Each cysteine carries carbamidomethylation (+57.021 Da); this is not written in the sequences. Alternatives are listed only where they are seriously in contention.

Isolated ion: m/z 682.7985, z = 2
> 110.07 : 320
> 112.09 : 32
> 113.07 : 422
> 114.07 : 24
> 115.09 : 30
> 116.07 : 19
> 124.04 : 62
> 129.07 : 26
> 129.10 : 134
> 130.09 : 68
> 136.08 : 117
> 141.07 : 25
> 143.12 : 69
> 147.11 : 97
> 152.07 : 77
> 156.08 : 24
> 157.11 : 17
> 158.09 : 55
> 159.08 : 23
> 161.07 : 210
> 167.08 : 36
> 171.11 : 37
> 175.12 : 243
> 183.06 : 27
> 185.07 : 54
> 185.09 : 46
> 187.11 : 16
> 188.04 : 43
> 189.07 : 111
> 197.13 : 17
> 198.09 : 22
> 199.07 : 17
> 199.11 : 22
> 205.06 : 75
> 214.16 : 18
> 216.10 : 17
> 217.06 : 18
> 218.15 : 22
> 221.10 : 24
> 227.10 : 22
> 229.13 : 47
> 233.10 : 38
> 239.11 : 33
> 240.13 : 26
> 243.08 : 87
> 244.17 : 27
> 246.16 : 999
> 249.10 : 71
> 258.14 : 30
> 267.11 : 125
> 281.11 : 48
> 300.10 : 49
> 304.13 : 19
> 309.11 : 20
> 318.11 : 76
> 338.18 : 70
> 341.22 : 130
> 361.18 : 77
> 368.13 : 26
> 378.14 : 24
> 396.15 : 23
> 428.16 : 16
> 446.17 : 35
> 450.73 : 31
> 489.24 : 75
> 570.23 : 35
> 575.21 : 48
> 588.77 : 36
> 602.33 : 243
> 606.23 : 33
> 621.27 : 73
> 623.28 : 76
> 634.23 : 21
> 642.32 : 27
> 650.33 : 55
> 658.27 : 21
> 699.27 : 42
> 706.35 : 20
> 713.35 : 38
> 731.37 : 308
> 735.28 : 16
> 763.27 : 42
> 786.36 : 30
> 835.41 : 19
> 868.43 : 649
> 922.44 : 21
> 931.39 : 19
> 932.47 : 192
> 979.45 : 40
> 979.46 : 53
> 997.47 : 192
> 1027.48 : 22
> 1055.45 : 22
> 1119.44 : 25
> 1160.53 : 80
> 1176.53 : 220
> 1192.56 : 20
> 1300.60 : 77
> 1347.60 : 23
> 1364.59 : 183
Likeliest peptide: GM(ox)YEHELQDAR (very high)
Modifications: oxidation on M2; Molecular formula: C56H85N17O21S; Intensity explained: 55%; Order taken from the database: G1-M2
Ions assigned:
| m/z | ion |
|---|---|
| 175.12 | y1 |
| 246.16 | y2 |
| 361.18 | y3 |
| 489.24 | y4 |
| 602.33 | y5 |
| 731.37 | y6 |
| 868.43 | y7 |
| 997.47 | y8 |
| 1160.53 | y9 |
| 205.06 | b2 |
| 368.13 | b3 |
| 634.23 | b5 |
| 763.27 | b6 |
| 1119.44 | b9 |
| 157.11 | y1-H2O |
| 158.09 | y1-NH3 |
| 229.13 | y2-NH3 |
| 713.35 | y6-H2O |
| 979.46 | y8-H2O |
| 141.07 | b2-CH4SO |
| 304.13 | b3-CH4SO |
| 570.23 | b5-CH4SO |
| 699.27 | b6-CH4SO |
| 1055.45 | b9-CH4SO |
| 606.23 | a5 |
| 735.28 | a6 |
| 1364.59 | prec |
| 239.11 | internal-EH-CO |
| 249.10 | internal-EH-H2O |
| 267.11 | internal-EH |
| 378.14 | internal-EHE-H2O |
| 396.15 | internal-EHE |
| 110.07 | immonium H |
| 112.09 | immonium R-NH3 |
| 136.08 | immonium Y |

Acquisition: The study covers Spodoptera frugiperda and Trichoplusia ni. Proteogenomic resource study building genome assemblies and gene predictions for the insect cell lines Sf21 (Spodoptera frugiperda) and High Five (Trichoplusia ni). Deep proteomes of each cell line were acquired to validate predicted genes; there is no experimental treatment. Sample details: strain: Sf21; material: cells; extract: tryptic peptides, high pH reversed-phase prefractionated; method: MaxQuant Andromeda peak list, HCD FTMS. Digestion enzyme: trypsin. Fragment m/z values are singly charged equivalents where a charge could be assigned, and as recorded otherwise.